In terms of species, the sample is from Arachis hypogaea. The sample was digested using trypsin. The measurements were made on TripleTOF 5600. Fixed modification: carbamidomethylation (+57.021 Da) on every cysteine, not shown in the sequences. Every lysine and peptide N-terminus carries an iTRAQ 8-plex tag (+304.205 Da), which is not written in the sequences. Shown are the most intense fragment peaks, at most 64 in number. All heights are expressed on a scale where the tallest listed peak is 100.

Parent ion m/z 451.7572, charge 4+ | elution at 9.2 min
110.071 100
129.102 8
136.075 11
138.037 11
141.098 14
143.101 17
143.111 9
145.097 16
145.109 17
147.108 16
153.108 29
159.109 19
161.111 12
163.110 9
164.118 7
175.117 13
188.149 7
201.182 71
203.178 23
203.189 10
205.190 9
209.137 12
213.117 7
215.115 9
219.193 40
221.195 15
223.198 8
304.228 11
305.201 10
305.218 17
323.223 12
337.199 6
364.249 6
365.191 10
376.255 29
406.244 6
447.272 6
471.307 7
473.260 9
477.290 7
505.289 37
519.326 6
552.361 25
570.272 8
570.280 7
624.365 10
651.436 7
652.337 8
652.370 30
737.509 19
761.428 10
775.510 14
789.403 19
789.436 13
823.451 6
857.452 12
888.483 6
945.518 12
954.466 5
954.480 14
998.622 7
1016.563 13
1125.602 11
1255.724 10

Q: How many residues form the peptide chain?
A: 11 amino acid residues.

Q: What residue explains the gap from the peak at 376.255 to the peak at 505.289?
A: The gap comes to 129.034. The residue that fits is glutamate (E), residue mass 129.043.

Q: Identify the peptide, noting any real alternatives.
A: AEFHVGAHVTK
Confidence: 0.90

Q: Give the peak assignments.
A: 110.071 [H immonium] | 505.289 [b2+] | 652.370 [b3+] | 376.255 [b1+] | 552.361 [y2+] | 1016.563 [b7+] | 945.518 [b6+] | 624.365 [a3+] | 473.260 [b6++] | 477.290 [a2+] | 651.436 [y3+] | 888.483 [b5+]

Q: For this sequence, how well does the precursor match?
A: m/z (calc) = 451.7636; error = -14.2 ppm.

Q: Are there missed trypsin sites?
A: Missed cleavages: none.

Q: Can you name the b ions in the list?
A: b1, b2, b3, b5, b6 and b7.